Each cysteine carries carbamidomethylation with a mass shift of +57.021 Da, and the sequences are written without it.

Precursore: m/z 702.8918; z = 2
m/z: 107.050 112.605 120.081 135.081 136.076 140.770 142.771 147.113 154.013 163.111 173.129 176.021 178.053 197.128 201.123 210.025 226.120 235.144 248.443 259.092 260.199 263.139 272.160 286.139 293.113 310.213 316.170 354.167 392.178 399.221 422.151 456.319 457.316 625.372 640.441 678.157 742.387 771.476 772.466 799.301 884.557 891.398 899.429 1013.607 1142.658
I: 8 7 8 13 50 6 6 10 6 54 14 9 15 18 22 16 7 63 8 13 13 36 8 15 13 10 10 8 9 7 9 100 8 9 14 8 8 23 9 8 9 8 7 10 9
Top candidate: VYEELMAIPVIK 99%
Error: -3.1 ppm
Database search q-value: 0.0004
Order not shown by the fragments: V1-Y2, A7-I8, P9-V10
Peaks accounted for: immonium Y = 136.08, y1+ = 147.11, int. PV = 197.13, a2+ = 235.14, int. EE = 259.09, y2+ = 260.20, b2+ = 263.14, int. YE = 293.11, int. IPV = 310.21, int. LMA = 316.17, b3+ = 392.18, y4+ = 456.32, y6+ = 640.44, y7+ = 771.48, y8+ = 884.56, y9+ = 1013.61, y10+ = 1142.66

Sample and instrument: The peptides result from digestion with trypsin. MS instrument: Q Exactive | fragmentation: HCD.